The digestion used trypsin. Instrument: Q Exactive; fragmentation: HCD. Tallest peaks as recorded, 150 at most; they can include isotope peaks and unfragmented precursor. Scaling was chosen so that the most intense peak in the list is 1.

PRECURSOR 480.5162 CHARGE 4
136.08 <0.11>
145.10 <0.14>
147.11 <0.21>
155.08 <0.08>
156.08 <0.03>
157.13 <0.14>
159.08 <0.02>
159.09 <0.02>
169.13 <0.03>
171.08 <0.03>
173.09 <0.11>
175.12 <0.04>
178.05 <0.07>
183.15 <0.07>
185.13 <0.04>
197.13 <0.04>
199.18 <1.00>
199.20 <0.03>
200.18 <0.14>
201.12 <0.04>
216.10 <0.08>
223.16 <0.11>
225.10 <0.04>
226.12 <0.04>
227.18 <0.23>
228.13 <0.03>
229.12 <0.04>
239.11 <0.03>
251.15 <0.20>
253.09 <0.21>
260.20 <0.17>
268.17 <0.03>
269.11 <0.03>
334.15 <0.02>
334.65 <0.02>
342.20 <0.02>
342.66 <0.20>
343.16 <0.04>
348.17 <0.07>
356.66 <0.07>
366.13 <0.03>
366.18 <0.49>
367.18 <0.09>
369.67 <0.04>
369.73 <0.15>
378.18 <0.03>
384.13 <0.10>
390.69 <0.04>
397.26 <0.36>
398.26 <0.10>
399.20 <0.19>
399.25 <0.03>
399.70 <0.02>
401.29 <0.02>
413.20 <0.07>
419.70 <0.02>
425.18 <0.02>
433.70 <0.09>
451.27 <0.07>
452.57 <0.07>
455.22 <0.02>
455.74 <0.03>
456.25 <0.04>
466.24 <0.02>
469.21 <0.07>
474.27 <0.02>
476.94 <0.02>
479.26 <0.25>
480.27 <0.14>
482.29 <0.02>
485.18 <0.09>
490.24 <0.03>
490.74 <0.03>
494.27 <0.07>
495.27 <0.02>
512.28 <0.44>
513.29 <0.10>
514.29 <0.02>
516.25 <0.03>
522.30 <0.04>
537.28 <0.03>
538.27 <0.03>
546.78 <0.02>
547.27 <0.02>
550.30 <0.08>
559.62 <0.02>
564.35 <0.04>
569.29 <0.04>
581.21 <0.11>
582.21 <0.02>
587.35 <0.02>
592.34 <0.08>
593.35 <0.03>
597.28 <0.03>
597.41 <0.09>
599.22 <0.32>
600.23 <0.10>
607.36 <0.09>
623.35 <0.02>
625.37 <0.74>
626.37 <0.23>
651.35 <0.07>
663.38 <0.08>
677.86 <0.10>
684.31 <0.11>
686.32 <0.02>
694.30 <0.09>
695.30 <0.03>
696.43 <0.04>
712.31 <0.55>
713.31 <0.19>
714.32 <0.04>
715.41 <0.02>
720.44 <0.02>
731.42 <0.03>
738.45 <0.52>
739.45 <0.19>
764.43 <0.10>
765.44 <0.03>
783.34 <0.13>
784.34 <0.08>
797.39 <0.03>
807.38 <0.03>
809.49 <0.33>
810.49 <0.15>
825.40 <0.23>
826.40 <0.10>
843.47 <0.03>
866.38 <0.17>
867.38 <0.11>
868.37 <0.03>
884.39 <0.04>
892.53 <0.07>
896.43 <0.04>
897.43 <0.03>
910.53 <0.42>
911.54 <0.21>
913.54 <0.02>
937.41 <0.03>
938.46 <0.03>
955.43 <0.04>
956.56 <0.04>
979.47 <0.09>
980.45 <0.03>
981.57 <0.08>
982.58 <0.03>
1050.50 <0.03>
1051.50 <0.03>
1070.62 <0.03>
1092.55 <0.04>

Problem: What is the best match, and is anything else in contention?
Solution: LIDMHTNIATALLDHIK
Probability correct: 0.99
Other possibilities: n/a

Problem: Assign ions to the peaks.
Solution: 145.10 (int(AT-CO)), 147.11 (y1), 155.08 (int(AT-H2O)), 157.13 (int(IA-CO)), 173.09 (int(AT)), 185.13 (int(IA)), 199.18 (a2), 200.18 (a2 13C), 201.12 (int(ID-CO)), 216.10 (int(TN)), 223.16 (int(HI-CO)), 225.10 (int(DH-CO)), 227.18 (b2), 228.13 (int(NI)), 229.12 (int(ID)), 239.11 (int(HT)), 251.15 (int(HI)), 253.09 (int(DH)), 260.20 (y2), 269.11 (int(MH)), 342.20 (b3), 366.18 (int(LDH)), 367.18 (int(LDH) 13C), 369.73 (y6^2), 384.13 (int(DMH)), 397.26 (y3), 398.26 (y3 13C), 413.20 (b7^2), 466.24 (int(HTNI)), 479.26 (int(LLDH)), 480.27 (int(LLDH) 13C), 482.29 (y9-H2O^2), 485.18 (int(DMHT)), 494.27 (y4-H2O), 512.28 (y4), 513.29 (y4 13C), 514.29 (y4 13C2), 546.78 (b10-H2O^2), 607.36 (y5-H2O), 625.37 (y5), 626.37 (y5 13C), 720.44 (y6-H2O), 738.45 (y6), 739.45 (y6 13C), 807.38 (b7-H2O), 809.49 (y7), 810.49 (y7 13C), 825.40 (b7), 826.40 (b7 13C), 892.53 (y8-H2O), 910.53 (y8), 911.54 (y8 13C), 981.57 (y9), 1092.55 (b10-H2O)

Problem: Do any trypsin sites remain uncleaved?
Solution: None present.